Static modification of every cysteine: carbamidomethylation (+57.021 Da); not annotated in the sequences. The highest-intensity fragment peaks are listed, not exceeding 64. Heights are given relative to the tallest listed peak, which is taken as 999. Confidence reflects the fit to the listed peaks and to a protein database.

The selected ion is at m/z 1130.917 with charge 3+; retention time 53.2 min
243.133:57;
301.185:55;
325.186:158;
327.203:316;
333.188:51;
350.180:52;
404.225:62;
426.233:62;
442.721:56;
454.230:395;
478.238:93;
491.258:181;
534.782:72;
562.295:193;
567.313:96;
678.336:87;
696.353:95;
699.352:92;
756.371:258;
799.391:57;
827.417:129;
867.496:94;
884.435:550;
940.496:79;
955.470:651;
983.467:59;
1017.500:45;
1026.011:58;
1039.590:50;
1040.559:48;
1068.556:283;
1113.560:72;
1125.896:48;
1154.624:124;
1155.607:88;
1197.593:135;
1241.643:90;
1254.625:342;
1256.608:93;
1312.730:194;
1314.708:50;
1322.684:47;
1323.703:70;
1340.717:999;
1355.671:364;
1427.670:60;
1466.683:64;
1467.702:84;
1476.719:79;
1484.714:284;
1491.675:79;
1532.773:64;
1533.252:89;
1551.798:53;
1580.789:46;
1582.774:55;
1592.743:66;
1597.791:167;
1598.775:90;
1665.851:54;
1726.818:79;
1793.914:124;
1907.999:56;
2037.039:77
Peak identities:
y3 333.19
y4 404.23
y5 491.26
y6 562.30
y7 699.35
y7++ 350.18
y8 756.37
y9 827.42
y10 884.44
y10++ 442.72
y11 955.47
y11++ 478.24
y12 1068.56
y12++ 534.78
y13 1197.59
y14 1254.63
y15 1355.67
y15++ 678.34
y16 1484.71
y17 1597.79
y17++ 799.39
y18 1726.82
y21++ 1026.01
y31++ 1532.77
b3 327.20
b10 1039.59
b11 1154.62
b12 1241.64
b13 1340.72
b15 1551.80
y16-H2O 1466.68
y21-NH3++ 1017.50
b7-NH3 696.35
b13-NH3 1323.70
a13 1312.73
internal LE 243.13
internal PNL 325.19
internal PNLE 454.23
internal PNLEI 567.31
Peptide: NLVLTDGARVDSVPNLEIETGEIAGAGHASATGR
Confidence: 99%
Chemical formula: C142H236N44O52
Calculated mass: 3389.7175 Da
Explained intensity: 80%
Bonds covered: 22 of 33
From protein: Fe-S cluster assembly protein SufD (sufD, A0ABY6I6X3)
Residues: 304-337
Protein's organism: Streptomyces peucetius
Precursor neutral mass: 3389.729 Da

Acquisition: The sample originates from Streptomyces peucetius subsp. caesius. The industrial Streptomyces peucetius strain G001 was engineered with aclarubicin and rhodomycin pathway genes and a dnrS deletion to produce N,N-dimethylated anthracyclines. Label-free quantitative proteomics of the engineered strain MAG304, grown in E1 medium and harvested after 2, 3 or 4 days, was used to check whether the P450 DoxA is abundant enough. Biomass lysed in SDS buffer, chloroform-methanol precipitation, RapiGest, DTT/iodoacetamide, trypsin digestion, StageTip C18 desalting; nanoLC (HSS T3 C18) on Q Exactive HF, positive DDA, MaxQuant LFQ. The proteins had been digested by trypsin. The spectra come from Q Exactive HF, and fragmentation was by HCD.